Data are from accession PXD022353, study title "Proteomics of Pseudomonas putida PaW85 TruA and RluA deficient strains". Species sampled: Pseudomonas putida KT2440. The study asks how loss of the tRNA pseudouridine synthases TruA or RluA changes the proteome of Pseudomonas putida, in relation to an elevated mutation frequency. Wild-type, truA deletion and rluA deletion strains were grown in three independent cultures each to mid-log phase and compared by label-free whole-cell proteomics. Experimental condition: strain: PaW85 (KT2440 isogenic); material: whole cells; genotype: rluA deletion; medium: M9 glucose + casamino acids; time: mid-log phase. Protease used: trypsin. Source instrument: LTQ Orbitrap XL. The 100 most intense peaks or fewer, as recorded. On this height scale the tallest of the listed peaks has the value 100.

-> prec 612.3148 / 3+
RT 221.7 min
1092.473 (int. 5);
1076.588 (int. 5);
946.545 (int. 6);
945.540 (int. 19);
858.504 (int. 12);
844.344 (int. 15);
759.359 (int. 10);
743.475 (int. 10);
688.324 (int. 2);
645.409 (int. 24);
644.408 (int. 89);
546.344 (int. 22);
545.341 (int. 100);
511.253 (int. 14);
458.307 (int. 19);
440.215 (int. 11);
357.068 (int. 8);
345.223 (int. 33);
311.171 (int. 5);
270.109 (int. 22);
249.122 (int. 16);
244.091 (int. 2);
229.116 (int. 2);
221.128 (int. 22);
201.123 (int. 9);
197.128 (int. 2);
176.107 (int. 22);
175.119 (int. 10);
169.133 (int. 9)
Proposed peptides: {"FTPVNEAMSDVVSLGLR": "99%"}
PTMs: none
Elemental formula: C80H131N21O26S
Monoisotopic mass: 1833.9295 Da
Cleavages seen: 11 of 16
From protein: Soluble lytic transglycosylase (PP_2130, Q88L07)
Position in protein: 245-261
Protein's organism: Pseudomonas putida
Explained peaks: 169.133 is internal PV-CO; 175.119 is y1+; 197.128 is internal PV; 201.123 is internal SL; 221.128 is a2+; 244.091 is internal NE; 249.122 is b2+; 311.171 is internal PVN; 345.223 is y3+; 440.215 is internal PVNE; 458.307 is y4+; 511.253 is internal PVNEA; 545.341 is y5+; 546.344 is y5+ 13C; 644.408 is y6+; 645.409 is y6+ 13C; 688.324 is b6+; 743.475 is y7+; 759.359 is b7+; 858.504 is y8+; 945.540 is y9+; 946.545 is y9+ 13C; 1076.588 is y10+; 1092.473 is b10+